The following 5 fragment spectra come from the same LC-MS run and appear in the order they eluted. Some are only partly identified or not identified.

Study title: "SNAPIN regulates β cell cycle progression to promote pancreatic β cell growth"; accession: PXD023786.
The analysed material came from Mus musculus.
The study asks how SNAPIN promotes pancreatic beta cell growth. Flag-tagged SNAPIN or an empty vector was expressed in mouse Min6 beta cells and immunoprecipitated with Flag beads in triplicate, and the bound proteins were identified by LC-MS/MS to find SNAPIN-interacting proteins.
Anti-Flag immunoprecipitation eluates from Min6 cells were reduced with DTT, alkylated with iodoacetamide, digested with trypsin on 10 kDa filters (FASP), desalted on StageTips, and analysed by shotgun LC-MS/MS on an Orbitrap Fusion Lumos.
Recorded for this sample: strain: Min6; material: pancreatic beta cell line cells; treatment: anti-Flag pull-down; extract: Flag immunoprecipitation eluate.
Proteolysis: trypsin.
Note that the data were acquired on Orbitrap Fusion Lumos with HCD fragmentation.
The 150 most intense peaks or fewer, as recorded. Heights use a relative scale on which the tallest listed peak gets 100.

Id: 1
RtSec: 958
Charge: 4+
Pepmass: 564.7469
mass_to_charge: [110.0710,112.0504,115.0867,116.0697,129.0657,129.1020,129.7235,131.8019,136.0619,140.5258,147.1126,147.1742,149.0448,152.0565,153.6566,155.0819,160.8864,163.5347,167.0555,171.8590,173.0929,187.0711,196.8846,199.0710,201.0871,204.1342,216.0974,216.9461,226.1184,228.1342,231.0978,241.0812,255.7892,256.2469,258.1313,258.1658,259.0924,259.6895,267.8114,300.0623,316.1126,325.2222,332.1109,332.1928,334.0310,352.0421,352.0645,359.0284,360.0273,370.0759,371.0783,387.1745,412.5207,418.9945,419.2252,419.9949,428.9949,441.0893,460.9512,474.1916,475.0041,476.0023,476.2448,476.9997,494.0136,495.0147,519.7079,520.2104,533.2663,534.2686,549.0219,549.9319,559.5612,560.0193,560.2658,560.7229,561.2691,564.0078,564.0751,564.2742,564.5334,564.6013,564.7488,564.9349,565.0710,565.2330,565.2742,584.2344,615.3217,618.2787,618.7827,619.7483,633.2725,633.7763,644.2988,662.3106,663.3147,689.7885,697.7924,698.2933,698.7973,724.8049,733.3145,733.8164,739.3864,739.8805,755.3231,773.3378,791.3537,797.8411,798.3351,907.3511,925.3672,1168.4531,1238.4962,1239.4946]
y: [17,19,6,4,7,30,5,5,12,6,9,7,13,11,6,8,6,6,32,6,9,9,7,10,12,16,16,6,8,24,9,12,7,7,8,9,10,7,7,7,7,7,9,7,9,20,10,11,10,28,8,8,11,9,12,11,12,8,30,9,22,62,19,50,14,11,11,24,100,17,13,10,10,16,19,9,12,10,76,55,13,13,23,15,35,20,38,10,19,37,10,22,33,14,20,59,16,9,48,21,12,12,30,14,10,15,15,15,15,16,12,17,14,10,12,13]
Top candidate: LNPHKDN[Deamidated]DGASDEAEEGGSQGK
P(correct): 80%
Could also be: LN[Deamidated]PHKDNDGASDEAEEGGSQGK [10%]
Same sequence; the site is what is uncertain.
Source protein: Protein phosphatase 1B (Ppm1b, Q99NF7)
Peak assignments (top candidate): 110.0710 -> imm(H); 129.1020 -> y1-H2O+; 147.1126 -> y1+; 204.1342 -> y2+; 216.0974 -> internal GAS; 228.1342 -> b2+; 258.1313 -> y6-H2O++; 316.1126 -> internal DEA; 332.1109 -> internal SDE; 332.1928 -> y3+; 387.1745 -> y8-H2O++; 419.2252 -> y4+; 476.2448 -> y5+; 533.2663 -> y6+; 534.2686 -> y6+ isotope; 564.7488 -> parent++++; 633.2725 -> b12++; 633.7763 -> b12++ isotope; 644.2988 -> y7-H2O+; 662.3106 -> y7+; 663.3147 -> y7+ isotope; 697.7924 -> b13++; 698.2933 -> b13++ isotope; 698.7973 -> b13++ 2nd isotope; 724.8049 -> b14-NH3++; 733.3145 -> b14++; 733.8164 -> b14++ isotope; 773.3378 -> y8-H2O+; 791.3537 -> y8+; 797.8411 -> b15++

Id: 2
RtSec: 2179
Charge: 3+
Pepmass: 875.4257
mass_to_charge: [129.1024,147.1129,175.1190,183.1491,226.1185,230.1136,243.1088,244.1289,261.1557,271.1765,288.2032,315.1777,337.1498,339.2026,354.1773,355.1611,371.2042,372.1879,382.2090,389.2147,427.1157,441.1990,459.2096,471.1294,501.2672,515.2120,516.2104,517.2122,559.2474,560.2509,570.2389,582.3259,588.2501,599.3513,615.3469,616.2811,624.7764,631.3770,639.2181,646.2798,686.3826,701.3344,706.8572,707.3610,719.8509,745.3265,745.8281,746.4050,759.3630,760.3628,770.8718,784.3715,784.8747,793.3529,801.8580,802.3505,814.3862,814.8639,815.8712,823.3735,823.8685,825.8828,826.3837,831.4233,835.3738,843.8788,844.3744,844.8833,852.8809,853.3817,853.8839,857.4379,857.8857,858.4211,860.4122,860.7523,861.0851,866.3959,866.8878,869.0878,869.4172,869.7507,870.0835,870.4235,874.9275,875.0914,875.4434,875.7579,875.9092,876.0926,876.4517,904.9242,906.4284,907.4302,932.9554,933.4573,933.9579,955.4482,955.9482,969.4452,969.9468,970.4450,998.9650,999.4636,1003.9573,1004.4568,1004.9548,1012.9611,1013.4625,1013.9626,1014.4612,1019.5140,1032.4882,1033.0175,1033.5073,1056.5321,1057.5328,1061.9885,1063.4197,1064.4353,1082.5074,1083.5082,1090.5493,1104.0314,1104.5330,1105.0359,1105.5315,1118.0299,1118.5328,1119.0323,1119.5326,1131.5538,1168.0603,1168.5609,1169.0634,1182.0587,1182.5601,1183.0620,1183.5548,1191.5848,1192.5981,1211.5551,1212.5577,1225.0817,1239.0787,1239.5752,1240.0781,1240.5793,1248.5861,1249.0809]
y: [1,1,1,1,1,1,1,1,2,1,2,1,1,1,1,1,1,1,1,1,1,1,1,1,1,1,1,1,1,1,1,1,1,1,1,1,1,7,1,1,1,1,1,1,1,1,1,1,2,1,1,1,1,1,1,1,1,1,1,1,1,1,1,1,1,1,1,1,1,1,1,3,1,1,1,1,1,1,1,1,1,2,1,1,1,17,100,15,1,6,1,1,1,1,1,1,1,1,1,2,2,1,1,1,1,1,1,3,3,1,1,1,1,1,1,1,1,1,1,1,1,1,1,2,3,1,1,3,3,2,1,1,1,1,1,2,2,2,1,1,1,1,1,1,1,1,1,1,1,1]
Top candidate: TGREDSLPPEEAREPSGESPIQNK at M+1
P(correct): 99%
Elemental formula: C108H175N33O43; Theoretical neutral mass: 2622.2522 Da; Share of listed intensity explained: 30%; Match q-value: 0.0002; Source protein: Erlin-1 (Erlin1, Q91X78)
Peak assignments: 129.1024 -> y1-H2O+; 147.1129 -> y1+; 243.1088 -> internal QN; 244.1289 -> y2-NH3+; 261.1557 -> y2+; 315.1777 -> b3+; 339.2026 -> internal PIQ; 371.2042 -> y3-H2O+; 372.1879 -> y3-NH3+; 389.2147 -> y3+; 559.2474 -> b5+; 560.2509 -> b5+ isotope; 582.3259 -> y5-NH3+; 599.3513 -> y5+; 646.2798 -> b6+; 686.3826 -> y6+; 706.8572 -> y13++; 707.3610 -> y13++ isotope; 719.8509 -> b13++; 759.3630 -> b7+; 760.3628 -> b7+ isotope; 784.3715 -> b14++; 784.8747 -> b14++ isotope; 869.0878 -> parent-H2O+++; 869.4172 -> parent-NH3+++; 869.7507 -> parent-NH3+++ isotope; 870.0835 -> parent-NH3+++ 2nd isotope; 870.4235 -> parent-NH3+++ 3rd isotope; 875.0914 -> parent+++; 904.9242 -> b17++; 932.9554 -> y17++; 933.4573 -> y17++ isotope; 933.9579 -> y17++ 2nd isotope; 969.4452 -> b18++; 969.9468 -> b18++ isotope; 970.4450 -> b18++ 2nd isotope; 1003.9573 -> b19-H2O++; 1004.4568 -> b19-H2O++ isotope; 1004.9548 -> b19-H2O++ 2nd isotope; 1012.9611 -> b19++; 1013.4625 -> b19++ isotope; 1013.9626 -> b19++ 2nd isotope; 1014.4612 -> b19++ 3rd isotope; 1033.0175 -> y19++; 1056.5321 -> y10+; 1057.5328 -> y10+ isotope; 1082.5074 -> b10+; 1083.5082 -> b10+ isotope; 1118.0299 -> b21++; 1118.5328 -> b21++ isotope; 1119.0323 -> b21++ 2nd isotope; 1119.5326 -> b21++ 3rd isotope; 1182.0587 -> b22++; 1182.5601 -> b22++ isotope; 1183.0620 -> b22++ 2nd isotope; 1183.5548 -> a11+; 1211.5551 -> b11+; 1212.5577 -> b11+ isotope; 1239.0787 -> b23++; 1239.5752 -> b23++ isotope; 1240.0781 -> b23++ 2nd isotope; 1240.5793 -> b23++ 3rd isotope

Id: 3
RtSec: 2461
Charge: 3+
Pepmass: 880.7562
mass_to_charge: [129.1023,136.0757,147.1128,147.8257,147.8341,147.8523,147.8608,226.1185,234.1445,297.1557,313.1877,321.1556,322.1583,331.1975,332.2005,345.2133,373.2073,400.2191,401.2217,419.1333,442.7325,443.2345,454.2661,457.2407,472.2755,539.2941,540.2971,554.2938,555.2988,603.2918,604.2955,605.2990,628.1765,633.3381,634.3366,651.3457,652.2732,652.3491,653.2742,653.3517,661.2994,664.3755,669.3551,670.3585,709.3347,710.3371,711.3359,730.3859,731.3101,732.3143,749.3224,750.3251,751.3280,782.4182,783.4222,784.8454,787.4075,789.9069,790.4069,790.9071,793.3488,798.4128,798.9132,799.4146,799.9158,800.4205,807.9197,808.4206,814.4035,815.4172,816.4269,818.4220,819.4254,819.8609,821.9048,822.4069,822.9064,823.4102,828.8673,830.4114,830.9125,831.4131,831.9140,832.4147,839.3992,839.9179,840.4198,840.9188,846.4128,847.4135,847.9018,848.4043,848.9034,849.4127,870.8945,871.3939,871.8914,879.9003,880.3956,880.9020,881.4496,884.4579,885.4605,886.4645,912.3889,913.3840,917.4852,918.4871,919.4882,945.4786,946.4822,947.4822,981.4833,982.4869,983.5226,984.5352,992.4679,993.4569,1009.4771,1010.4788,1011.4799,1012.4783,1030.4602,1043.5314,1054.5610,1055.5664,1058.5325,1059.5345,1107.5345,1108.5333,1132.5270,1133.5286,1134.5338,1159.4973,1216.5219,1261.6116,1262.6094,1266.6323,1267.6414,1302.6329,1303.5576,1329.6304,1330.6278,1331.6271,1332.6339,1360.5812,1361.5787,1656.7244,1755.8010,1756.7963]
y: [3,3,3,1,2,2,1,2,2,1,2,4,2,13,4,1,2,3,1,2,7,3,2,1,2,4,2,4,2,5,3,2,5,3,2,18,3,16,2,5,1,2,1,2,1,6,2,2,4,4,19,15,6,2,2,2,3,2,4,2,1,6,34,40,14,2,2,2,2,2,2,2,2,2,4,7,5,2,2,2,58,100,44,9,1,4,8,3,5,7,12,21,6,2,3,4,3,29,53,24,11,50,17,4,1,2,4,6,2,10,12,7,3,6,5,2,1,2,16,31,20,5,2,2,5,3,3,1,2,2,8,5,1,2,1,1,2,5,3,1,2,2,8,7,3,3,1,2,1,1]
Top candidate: KVDC[Carbamidomethyl]TGPGSGAEGSGPGAAVPGGSGVGTPR at M+1
P(correct): 90%
Elemental formula: C107H175N35O41S; Theoretical neutral mass: 2638.2405 Da; Share of listed intensity explained: 16%; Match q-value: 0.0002; Source protein: TATA-box binding protein associated factor 4 (Taf4, E9QAP7)
Peak assignments: 226.1185 -> internal PGA; 297.1557 -> internal PGAA; 442.7325 -> y10++; 443.2345 -> y10++ isotope; 554.2938 -> y13-H2O++; 652.2732 -> b14++; 661.2994 -> b6+; 730.3859 -> y8+; 749.3224 -> b17-NH3++; 784.8454 -> b18-NH3++; 787.4075 -> y9+; 793.3488 -> b18++; 819.8609 -> b19-H2O++; 828.8673 -> b19++; 884.4579 -> y10+; 885.4605 -> y10+ isotope; 886.4645 -> y10+ 2nd isotope; 983.5226 -> y11+; 1009.4771 -> y25-H2O++; 1030.4602 -> b11+; 1054.5610 -> y12+; 1055.5664 -> y12+ isotope; 1159.4973 -> b12+; 1216.5219 -> b13+; 1303.5576 -> b14+; 1360.5812 -> b15+; 1361.5787 -> b15+ isotope; 1656.7244 -> b19+; 1755.8010 -> b20+; 1756.7963 -> b20+ isotope

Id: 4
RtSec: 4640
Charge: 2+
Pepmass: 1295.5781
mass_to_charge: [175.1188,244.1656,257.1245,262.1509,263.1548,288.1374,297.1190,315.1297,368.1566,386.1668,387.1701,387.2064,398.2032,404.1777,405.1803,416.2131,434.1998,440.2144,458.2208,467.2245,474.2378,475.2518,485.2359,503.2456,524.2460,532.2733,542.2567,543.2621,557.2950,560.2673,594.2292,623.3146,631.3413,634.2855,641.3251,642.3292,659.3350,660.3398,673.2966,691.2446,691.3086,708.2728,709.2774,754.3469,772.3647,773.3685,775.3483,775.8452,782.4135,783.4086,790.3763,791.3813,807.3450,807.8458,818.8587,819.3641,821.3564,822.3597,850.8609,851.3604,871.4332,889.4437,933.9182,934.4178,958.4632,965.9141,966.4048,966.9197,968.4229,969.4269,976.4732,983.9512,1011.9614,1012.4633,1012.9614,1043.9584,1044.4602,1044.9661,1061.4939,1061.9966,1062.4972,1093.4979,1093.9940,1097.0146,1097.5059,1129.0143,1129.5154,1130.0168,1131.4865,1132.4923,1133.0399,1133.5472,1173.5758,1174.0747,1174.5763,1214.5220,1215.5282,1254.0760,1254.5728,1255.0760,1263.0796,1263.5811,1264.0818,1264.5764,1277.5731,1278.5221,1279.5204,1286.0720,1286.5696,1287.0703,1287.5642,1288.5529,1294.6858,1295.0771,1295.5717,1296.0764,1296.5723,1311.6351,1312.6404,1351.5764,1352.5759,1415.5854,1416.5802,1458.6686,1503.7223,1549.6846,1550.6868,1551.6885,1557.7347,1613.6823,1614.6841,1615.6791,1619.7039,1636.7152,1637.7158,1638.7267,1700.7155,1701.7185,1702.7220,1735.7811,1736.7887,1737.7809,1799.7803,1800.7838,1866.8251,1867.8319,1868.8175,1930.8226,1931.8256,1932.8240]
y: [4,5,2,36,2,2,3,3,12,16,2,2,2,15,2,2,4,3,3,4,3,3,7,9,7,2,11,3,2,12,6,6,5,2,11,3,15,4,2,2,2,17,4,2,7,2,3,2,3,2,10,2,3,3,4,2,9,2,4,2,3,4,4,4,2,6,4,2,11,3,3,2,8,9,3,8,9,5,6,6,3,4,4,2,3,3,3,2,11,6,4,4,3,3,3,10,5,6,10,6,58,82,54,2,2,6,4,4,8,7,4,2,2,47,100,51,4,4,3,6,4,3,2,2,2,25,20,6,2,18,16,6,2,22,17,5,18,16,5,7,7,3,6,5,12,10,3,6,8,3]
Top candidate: SGSTAVGVMVSPTHM[Oxidation]YFINC[Carbamidomethyl]GDSR at M+1
P(correct): 99%
Elemental formula: C108H169N31O37S3; Theoretical neutral mass: 2588.1458 Da; Share of listed intensity explained: 89%; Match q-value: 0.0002; Source protein: Protein phosphatase 1B (Ppm1b, P36993)
Peak assignments: 175.1188 -> y1+; 262.1509 -> y2+; 263.1548 -> y2+ isotope; 288.1374 -> internal GVM; 315.1297 -> b4-H2O+; 386.1668 -> b5-H2O+; 387.1701 -> b5-H2O+ isotope; 387.2064 -> internal VGVM; 404.1777 -> b5+; 405.1803 -> b5+ isotope; 434.1998 -> y4+; 475.2518 -> a6+; 485.2359 -> b6-H2O+; 503.2456 -> b6+; 532.2733 -> a7+; 542.2567 -> b7-H2O+; 543.2621 -> b7-H2O+ isotope; 560.2673 -> b7+; 594.2292 -> y5+; 631.3413 -> a8+; 641.3251 -> b8-H2O+; 642.3292 -> b8-H2O+ isotope; 659.3350 -> b8+; 660.3398 -> b8+ isotope; 691.2446 -> y6-NH3+; 708.2728 -> y6+; 709.2774 -> y6+ isotope; 772.3647 -> b9-H2O+; 773.3685 -> b9-H2O+ isotope; 775.3483 -> y13-CH4SO++; 775.8452 -> y13-CH4SO++ isotope; 790.3763 -> b9+; 791.3813 -> b9+ isotope; 807.3450 -> y13++; 807.8458 -> y13++ isotope; 818.8587 -> y14-CH4SO++; 819.3641 -> y14-CH4SO++ isotope; 821.3564 -> y7+; 822.3597 -> y7+ isotope; 850.8609 -> y14++; 851.3604 -> y14++ isotope; 871.4332 -> b10-H2O+; 889.4437 -> b10+; 933.9182 -> y16-CH4SO++; 934.4178 -> y16-CH4SO++ isotope; 958.4632 -> b11-H2O+; 965.9141 -> y16++; 968.4229 -> y8+; 969.4269 -> y8+ isotope; 976.4732 -> b11+; 1011.9614 -> y18-CH4SO++; 1012.4633 -> y18-CH4SO++ isotope; 1012.9614 -> y18-CH4SO++ 2nd isotope; 1043.9584 -> y18++; 1044.4602 -> y18++ isotope; 1044.9661 -> y18++ 2nd isotope; 1061.4939 -> y19-CH4SO++; 1061.9966 -> y19-CH4SO++ isotope; 1062.4972 -> y19-CH4SO++ 2nd isotope; 1093.4979 -> y19++; 1093.9940 -> y19++ isotope; 1097.0146 -> y20-CH4SO++; 1129.0143 -> y20++; 1129.5154 -> y20++ isotope; 1130.0168 -> y20++ 2nd isotope; 1131.4865 -> y9+; 1132.4923 -> y9+ isotope; 1214.5220 -> y10-CH4SO+; 1215.5282 -> y10-CH4SO+ isotope; 1263.0796 -> parent-CH4SO++; 1263.5811 -> parent-CH4SO++ isotope; 1264.0818 -> parent-CH4SO++ 2nd isotope; 1264.5764 -> parent-CH4SO++ 3rd isotope; 1278.5221 -> y10+; 1279.5204 -> y10+ isotope; 1286.0720 -> parent-H2O++; 1286.5696 -> parent-NH3++; 1287.0703 -> parent-NH3++ isotope; 1287.5642 -> parent-NH3++ 2nd isotope; 1295.0771 -> parent++; 1295.5717 -> parent++ isotope; 1296.0764 -> parent++ 2nd isotope; 1296.5723 -> parent++ 3rd isotope; 1311.6351 -> b14+; 1312.6404 -> b14+ isotope; 1351.5764 -> y11-CH4SO+; 1352.5759 -> y11-CH4SO+ isotope; 1415.5854 -> y11+; 1416.5802 -> y11+ isotope; 1458.6686 -> b15+; 1549.6846 -> y13-CH4SO+; 1550.6868 -> y13-CH4SO+ isotope; 1551.6885 -> y13-CH4SO+ 2nd isotope; 1557.7347 -> b16-CH4SO+; 1613.6823 -> y13+; 1614.6841 -> y13+ isotope; 1615.6791 -> y13+ 2nd isotope; 1636.7152 -> y14-CH4SO+; 1637.7158 -> y14-CH4SO+ isotope; 1638.7267 -> y14-CH4SO+ 2nd isotope; 1700.7155 -> y14+; 1701.7185 -> y14+ isotope; 1702.7220 -> y14+ 2nd isotope; 1735.7811 -> y15-CH4SO+; 1736.7887 -> y15-CH4SO+ isotope; 1737.7809 -> y15-CH4SO+ 2nd isotope; 1799.7803 -> y15+; 1800.7838 -> y15+ isotope; 1866.8251 -> y16-CH4SO+; 1867.8319 -> y16-CH4SO+ isotope; 1930.8226 -> y16+; 1931.8256 -> y16+ isotope; 1932.8240 -> y16+ 2nd isotope

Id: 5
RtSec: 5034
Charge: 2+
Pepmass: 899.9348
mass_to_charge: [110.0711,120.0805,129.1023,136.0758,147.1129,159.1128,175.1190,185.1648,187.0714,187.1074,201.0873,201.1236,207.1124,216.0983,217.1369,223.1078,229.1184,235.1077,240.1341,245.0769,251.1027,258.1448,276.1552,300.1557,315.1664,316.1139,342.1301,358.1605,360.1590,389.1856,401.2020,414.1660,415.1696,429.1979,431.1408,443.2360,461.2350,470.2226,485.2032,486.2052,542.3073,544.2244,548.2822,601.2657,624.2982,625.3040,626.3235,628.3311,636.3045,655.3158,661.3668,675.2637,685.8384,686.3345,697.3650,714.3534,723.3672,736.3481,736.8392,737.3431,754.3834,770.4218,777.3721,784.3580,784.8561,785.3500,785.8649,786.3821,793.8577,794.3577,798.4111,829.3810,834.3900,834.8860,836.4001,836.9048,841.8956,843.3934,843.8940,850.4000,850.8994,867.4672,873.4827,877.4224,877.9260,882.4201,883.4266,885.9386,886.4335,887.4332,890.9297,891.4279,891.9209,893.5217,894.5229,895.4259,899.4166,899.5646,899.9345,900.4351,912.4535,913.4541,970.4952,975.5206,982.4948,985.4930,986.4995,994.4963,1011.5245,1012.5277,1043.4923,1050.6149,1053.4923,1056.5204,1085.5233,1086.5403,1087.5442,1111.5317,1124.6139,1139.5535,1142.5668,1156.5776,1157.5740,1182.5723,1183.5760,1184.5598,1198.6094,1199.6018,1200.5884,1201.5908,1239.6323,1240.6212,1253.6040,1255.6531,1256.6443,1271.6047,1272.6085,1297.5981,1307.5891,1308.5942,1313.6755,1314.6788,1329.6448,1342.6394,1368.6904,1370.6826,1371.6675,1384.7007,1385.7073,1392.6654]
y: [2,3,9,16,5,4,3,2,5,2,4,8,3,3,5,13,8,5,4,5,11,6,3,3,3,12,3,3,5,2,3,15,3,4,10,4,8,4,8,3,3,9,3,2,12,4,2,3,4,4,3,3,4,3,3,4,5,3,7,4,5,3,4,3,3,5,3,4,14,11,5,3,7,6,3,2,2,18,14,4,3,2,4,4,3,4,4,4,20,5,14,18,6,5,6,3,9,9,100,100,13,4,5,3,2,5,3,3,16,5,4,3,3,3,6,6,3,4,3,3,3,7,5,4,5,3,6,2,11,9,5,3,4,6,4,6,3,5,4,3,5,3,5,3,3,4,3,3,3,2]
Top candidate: MLDAEDIVNTARPD[Dehydrated]EK
P(correct): 50%
Could also be: MLDAEDIVNTARPDE[Dehydrated]K [20%]
Same sequence; the site is what is uncertain.
Peak assignments (top candidate): 129.1023 -> y1-H2O+; 147.1129 -> y1+; 217.1369 -> a2+; 258.1448 -> y2-H2O+; 276.1552 -> y2+; 300.1557 -> internal LDA; 315.1664 -> internal VNT; 316.1139 -> internal DAE; 358.1605 -> internal EDI; 360.1590 -> b3+; 429.1979 -> internal LDAE; 431.1408 -> internal DAED; 443.2360 -> internal NTAR; 470.2226 -> y4+; 626.3235 -> y5+; 675.2637 -> b6+; 697.3650 -> y6+; 798.4111 -> y7+; 890.9297 -> parent-H2O++; 891.4279 -> parent-NH3++; 895.4259 -> y8-NH3+; 899.9345 -> parent++; 900.4351 -> parent++ isotope; 912.4535 -> y8+; 913.4541 -> y8+ isotope; 994.4963 -> y9-NH3+; 1011.5245 -> y9+; 1012.5277 -> y9+ isotope; 1124.6139 -> y10+; 1239.6323 -> y11+; 1329.6448 -> b12+; 1368.6904 -> y12+
Probably co-isolated: SYYAINTVYVYGQEK (2+, m/z 899.44): 251.1027 -> b2+; 414.1660 -> b3+; 461.2350 -> y4+; 485.2032 -> b4+; 624.2982 -> y5+; 723.3672 -> y6+; 886.4335 -> y7+; 985.4930 -> y8+; 1086.5403 -> y9+; 1200.5884 -> y10+; 1313.6755 -> y11+